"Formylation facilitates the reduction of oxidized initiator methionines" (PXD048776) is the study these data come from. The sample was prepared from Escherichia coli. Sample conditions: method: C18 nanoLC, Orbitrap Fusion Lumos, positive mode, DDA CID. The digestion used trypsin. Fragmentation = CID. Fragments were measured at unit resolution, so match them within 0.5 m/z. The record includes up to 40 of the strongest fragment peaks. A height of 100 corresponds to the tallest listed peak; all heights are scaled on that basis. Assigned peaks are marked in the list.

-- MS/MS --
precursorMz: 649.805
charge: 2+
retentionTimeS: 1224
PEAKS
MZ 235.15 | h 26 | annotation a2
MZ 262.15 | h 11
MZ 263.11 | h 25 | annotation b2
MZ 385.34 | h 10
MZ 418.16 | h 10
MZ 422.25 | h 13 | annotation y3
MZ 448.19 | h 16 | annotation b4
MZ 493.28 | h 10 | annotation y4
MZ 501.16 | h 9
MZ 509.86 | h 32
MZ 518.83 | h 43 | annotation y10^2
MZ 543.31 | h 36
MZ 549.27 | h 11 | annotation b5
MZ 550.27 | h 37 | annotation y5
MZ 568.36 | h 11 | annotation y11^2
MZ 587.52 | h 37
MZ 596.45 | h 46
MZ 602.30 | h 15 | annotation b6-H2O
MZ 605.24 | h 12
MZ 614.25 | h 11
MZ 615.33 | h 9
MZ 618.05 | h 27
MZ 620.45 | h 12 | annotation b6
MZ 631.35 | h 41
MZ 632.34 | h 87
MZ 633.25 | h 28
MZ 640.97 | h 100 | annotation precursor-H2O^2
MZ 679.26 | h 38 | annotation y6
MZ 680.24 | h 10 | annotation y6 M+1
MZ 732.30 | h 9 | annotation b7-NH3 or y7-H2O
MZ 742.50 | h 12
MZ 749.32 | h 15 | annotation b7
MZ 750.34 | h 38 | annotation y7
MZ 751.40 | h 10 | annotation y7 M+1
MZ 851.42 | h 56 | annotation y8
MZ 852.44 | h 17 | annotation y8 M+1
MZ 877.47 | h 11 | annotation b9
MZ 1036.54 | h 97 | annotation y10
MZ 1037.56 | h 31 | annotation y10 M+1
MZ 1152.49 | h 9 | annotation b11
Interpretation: YVGQTAEGAQM(+15.99)K [0.99]
Theoretical neutral mass: 1297.5973 Da | Bonds covered: 9 of 11 | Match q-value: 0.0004 | Species: Escherichia coli | Neutral mass: 1297.595 Da | Stretches of unproven order: G3-Q4, Q10-M11